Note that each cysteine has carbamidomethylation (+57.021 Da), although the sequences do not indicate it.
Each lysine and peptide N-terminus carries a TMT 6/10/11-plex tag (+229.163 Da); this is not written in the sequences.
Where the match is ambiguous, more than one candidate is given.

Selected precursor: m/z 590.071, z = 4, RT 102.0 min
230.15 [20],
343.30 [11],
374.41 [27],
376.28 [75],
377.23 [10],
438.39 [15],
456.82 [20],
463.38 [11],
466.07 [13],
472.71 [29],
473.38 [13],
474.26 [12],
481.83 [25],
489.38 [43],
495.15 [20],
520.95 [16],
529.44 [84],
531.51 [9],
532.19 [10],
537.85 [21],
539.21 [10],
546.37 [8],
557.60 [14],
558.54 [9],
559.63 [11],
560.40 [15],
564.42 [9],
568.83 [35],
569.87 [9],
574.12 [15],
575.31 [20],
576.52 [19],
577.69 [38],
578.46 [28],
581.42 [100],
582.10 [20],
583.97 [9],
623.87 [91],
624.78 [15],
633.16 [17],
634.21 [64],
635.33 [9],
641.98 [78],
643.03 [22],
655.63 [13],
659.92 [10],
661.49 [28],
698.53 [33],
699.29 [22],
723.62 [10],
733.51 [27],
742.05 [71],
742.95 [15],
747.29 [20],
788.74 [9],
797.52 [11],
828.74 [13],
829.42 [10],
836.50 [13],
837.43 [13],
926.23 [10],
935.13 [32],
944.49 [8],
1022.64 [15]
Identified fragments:
| m/z | ion |
|---|---|
| 376.28 | y1 |
| 489.38 | y2 |
| 560.40 | y3 |
| 520.95 | y7 2+ |
| 577.69 | y8 2+ |
| 641.98 | y9 2+ |
| 698.53 | y10 2+ |
| 742.05 | y11 2+ |
| 634.21 | b4 |
| 747.29 | b5 |
| 723.62 | b11 2+ |
| 935.13 | b15 2+ |
| 944.49 | b7-H2O |
| 529.44 | b8-H2O 2+ |
| 377.23 | y1 M+1 |
| 635.33 | b4 M+1 |
Best hit: AMSDLQSLQNQHTNALK - firm
Measured neutral mass: 2356.255 Da
Order not shown by the fragments: A1-D4, H12-N14

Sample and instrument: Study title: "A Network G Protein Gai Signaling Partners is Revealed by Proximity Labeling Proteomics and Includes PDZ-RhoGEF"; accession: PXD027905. The sample was prepared from Homo sapiens. Proteolysis was carried out with trypsin. Spectra were recorded on Orbitrap Fusion using CID fragmentation. Fragments were measured at unit resolution, so match them within 0.5 m/z.